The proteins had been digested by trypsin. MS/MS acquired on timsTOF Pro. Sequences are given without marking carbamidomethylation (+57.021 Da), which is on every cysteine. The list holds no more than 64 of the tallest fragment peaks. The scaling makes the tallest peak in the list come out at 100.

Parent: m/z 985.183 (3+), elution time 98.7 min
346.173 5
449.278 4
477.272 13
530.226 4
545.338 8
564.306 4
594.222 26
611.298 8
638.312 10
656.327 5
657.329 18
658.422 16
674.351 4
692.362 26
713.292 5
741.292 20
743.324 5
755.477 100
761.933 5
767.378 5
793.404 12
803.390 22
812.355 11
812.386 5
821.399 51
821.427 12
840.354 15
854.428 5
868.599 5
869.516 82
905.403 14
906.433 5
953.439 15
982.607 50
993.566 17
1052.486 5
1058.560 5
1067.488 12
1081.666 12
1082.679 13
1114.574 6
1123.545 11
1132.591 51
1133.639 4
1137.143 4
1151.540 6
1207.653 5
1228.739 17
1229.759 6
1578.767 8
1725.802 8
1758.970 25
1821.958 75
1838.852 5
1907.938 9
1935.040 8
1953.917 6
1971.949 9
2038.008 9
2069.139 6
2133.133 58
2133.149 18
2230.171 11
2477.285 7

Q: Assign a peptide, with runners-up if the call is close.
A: YSLISQEPTLPSDFM(ox)FVINPITGVIR, probability 0.99

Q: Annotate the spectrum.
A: b3-H2O = 346.173, a4 = 449.278, b4 = 477.272, y5 = 545.338, b5 = 564.306, internal PSDFM(ox) = 594.222, y6 = 658.422, b6-H2O = 674.351, b6 = 692.362, internal PSDFM(ox)F = 741.292, y7 = 755.477, y13++ = 761.933, a7 = 793.404, b7-H2O = 803.390, b7 = 821.399, y15-NH3++ = 854.428, y8 = 869.516, y9 = 982.607, y19-NH3++ = 1058.560, y10 = 1081.666, b10-H2O = 1114.574, b10 = 1132.591, y11 = 1228.739, b14 = 1578.767, b15 = 1725.802, y16 = 1821.958, b17-CH4SO = 1907.938, y17 = 1935.040, b17-H2O = 1953.917, b17 = 1971.949, y19-CH4SO = 2069.139, y19 = 2133.149, y22 = 2477.285

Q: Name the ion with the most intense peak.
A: The peak at m/z 755.477 is assigned to y7, which represents the last 7 residues (PITGVIR), charge 1+.

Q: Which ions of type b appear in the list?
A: b4, b5, b6, b7, b10, b14, b15 and b17.